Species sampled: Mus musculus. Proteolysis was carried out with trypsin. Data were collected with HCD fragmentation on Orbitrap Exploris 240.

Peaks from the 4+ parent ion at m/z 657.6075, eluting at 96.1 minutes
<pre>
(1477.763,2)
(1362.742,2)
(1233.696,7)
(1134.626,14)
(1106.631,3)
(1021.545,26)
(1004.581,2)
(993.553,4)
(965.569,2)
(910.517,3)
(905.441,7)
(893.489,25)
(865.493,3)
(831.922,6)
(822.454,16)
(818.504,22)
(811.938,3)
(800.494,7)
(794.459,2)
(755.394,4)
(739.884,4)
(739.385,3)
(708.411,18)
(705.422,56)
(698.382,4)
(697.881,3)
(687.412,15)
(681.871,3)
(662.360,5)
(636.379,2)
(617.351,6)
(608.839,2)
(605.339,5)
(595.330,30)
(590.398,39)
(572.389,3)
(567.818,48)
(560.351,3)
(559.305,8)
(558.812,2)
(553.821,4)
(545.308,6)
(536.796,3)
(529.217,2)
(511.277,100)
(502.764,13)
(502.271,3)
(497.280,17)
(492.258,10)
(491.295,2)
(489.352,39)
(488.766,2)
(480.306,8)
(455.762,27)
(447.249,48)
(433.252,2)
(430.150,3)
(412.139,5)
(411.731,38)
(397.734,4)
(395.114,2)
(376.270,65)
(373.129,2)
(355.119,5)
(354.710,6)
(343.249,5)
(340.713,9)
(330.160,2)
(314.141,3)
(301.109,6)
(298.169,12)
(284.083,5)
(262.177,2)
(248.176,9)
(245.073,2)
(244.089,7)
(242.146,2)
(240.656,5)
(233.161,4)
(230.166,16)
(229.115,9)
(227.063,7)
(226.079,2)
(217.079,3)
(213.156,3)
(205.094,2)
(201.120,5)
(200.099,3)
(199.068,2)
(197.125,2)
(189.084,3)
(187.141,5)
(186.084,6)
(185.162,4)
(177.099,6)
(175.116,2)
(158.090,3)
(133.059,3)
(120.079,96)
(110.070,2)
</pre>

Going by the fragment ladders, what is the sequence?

Precursor neutral mass is 2626.401 Da (m/z 657.6075, charge state 4+).

The y series is read from the C-terminus and starts from water plus a proton (19.018):
y1 376.270: +357.252 = K(+229.16)
y2 489.352: +113.082 = L/I
y3 590.398: +101.046 = T
y4 705.422: +115.024 = D
y5 818.504: +113.082 = L/I
y6 965.569: +147.065 = F
Mass difference, last y ion to MH+: 1661.84 = a gap that this step does not resolve

b ladder (N-terminus first), start = proton (1.007):
b1 343.249: +342.242 = L/I with the terminal +229.16
b2 480.306: +137.057 = H
b3 595.330: +115.024 = D
b4 708.411: +113.081 = L/I
b5 822.454: +114.043 = N
b6 893.489: +71.035 = A
b7 1021.545: +128.056 = Q
b8 1134.626: +113.081 = L/I
b9 1233.696: +99.070 = V
b10 1362.742: +129.046 = E
b11 1477.763: +115.021 = D

Joining the ladders at b 1477.763 and y 965.569: 185.08 = a gap that could be A + N, or G + Q

Result: (tmt)-LHDLNAQLVED[185.08]FLDTLK(tmt), incomplete where a mass is shown. L stands for leucine or isoleucine, which have the same mass.

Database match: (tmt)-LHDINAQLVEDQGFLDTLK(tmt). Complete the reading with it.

185.08 Da is QG, whose residues add up to 185.080.
Peptide mass: 2626.437 Da (calculated).

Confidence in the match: 99%
Peak assignments: [(511.28, "b7^2"), (120.08, "immonium F"), (376.27, "y1"), (705.42, "y4"), (447.25, "b6^2"), (567.82, "b8^2"), (590.40, "y3"), (489.35, "y2"), (411.73, "b5^2"), (595.33, "b3"), (1021.55, "b7"), (893.49, "b6"), (818.50, "y5"), (708.41, "b4"), (230.17, "tag ion"), (822.45, "b5"), (687.41, "y4-H2O"), (1134.63, "b8"), (502.76, "b7-NH3^2"), (298.17, "b3^2"), (229.12, "internal DI"), (559.31, "b8-NH3^2"), (480.31, "b2"), (244.09, "internal DQ"), (800.49, "y5-H2O"), (227.06, "internal ED-H2O"), (1233.70, "b9"), (831.92, "b13^2"), (354.71, "b4^2"), (617.35, "b9^2"), (186.08, "internal NA"), (301.11, "internal DQG"), (177.10, "internal GF-CO"), (201.12, "internal DI-CO"), (240.66, "b2^2"), (343.25, "b1"), (355.12, "internal EDQ-H2O"), (185.16, "internal LV-CO"), (739.88, "b11^2 M+1"), (993.55, "a7"), (158.09, "internal NA-CO"), (739.39, "b11^2"), (213.16, "internal LV"), (681.87, "b10^2"), (217.08, "internal DT"), (430.15, "internal EDQG"), (314.14, "internal NAQ"), (572.39, "y3-H2O"), (502.27, "b7-H2O^2"), (865.49, "a6"), (200.10, "internal AQ"), (189.08, "internal DT-CO"), (1106.63, "a8"), (608.84, "b9-NH3^2"), (242.15, "internal QL"), (110.07, "immonium H"), (205.09, "internal GF"), (1477.76, "b11"), (1004.58, "y7-H2O"), (373.13, "internal EDQ"), (1362.74, "b10"), (794.46, "a5"), (330.16, "internal LDT"), (965.57, "y6"), (199.07, "internal DT-H2O"), (558.81, "b8-H2O^2"), (245.07, "internal ED")]